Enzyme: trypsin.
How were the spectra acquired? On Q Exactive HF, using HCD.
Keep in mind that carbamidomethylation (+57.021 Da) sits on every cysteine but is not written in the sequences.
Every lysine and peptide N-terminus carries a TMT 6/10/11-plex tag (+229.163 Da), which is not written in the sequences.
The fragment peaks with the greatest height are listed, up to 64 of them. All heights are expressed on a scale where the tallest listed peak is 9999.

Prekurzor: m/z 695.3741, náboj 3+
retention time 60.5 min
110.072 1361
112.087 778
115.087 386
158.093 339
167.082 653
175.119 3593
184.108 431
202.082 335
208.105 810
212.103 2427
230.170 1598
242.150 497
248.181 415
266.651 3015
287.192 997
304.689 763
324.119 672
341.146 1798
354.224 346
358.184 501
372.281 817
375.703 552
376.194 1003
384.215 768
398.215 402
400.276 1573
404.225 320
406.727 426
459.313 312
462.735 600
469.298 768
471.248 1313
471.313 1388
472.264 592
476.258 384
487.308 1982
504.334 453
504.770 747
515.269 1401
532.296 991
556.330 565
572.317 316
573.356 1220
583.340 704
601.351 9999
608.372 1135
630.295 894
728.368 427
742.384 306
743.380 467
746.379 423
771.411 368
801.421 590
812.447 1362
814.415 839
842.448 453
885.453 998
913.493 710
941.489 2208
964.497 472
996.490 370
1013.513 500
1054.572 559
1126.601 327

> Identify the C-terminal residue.
That is arginine (R).

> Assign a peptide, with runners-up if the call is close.
GLSNPNELQAAIDSNRR
ID confidence: 0.99
Close rivals: none

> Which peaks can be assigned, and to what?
{"y1": 175.119, "y4": 532.296, "y4^2": 266.651, "y10^2": 572.317, "y13^2": 742.384, "b1": 287.192, "b2": 400.276, "b3": 487.308, "b4": 601.351, "b6": 812.447, "b7": 941.489, "b8": 1054.572, "y1-NH3": 158.093, "y4-NH3": 515.269, "y5-NH3": 630.295, "y6-NH3": 743.380, "y7-NH3": 814.415, "y8-NH3": 885.453, "y9-NH3": 1013.513, "y10-NH3": 1126.601, "b3-H2O": 469.298, "b4-H2O": 583.340, "a2": 372.281, "a3": 459.313, "a4": 573.356, "a7": 913.493, "internal-NP-CO": 184.108, "internal-SN": 202.082, "internal-NP": 212.103, "internal-LQ": 242.150, "internal-PNE": 341.146, "internal-SNR": 358.184, "immonium R-NH3": 112.087, "cleaved tag": 230.170}

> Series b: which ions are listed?
b1, b2, b3, b4, b6, b7 and b8.

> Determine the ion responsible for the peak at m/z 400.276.
What appears at m/z 400.276 is b2, namely the first 2 residues (GL), charge 1+.

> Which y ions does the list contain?
y1, y4, y10 and y13.